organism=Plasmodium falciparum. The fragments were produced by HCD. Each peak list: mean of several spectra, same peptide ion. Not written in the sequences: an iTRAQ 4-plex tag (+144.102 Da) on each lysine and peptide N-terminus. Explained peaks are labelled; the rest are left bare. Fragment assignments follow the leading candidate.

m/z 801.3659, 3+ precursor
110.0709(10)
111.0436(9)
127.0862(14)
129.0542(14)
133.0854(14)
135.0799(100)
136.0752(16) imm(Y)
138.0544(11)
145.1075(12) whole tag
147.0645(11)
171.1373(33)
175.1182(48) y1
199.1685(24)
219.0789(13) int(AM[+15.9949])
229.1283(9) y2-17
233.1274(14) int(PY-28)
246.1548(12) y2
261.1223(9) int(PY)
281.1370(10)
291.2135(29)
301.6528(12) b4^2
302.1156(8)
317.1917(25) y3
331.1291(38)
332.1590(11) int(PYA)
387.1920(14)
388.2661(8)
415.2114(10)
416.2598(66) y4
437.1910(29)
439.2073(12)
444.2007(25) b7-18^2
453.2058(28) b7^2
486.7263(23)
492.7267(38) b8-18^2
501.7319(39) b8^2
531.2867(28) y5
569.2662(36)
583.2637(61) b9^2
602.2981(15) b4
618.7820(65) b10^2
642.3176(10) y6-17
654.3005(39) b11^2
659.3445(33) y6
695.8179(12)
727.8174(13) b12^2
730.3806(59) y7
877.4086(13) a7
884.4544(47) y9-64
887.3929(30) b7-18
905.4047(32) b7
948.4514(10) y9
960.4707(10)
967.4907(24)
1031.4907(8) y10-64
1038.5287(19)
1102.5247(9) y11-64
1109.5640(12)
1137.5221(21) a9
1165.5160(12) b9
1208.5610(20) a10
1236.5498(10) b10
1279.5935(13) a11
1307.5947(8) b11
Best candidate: ADRDESSPYAAM[+15.9949]M[+15.9949]AAQDVAAR
How sure: 0.99
Next best: none close
Modified residues: oxidation on M12 and oxidation on M13 | Chemical formula: C94[13C]3H156N29[15N]O37S2 | Calculated mass: 2401.0760 Da | Share of listed intensity explained: 64%